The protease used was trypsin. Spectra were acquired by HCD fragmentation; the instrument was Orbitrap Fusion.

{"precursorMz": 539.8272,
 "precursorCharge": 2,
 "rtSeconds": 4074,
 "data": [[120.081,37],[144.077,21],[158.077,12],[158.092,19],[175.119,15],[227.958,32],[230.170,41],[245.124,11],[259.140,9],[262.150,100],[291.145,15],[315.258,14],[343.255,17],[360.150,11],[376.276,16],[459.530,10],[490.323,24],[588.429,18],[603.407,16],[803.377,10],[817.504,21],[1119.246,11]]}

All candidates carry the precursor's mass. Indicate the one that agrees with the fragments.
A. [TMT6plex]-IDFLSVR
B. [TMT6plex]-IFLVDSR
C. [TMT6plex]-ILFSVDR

Result: B, [TMT6plex]-IFLVDSR. Per candidate, the matched b and y ions number 2 for A, 6 for B and 3 for C.

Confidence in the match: 98%
Fragment ions:
175.119 → y1
262.150 → y2
343.255 → b1
490.323 → b2
603.407 → b3
817.504 → b5
158.092 → y1-NH3
245.124 → y2-NH3
360.150 → y3-NH3
315.258 → a1
120.081 → imm. F
230.170 → tag ion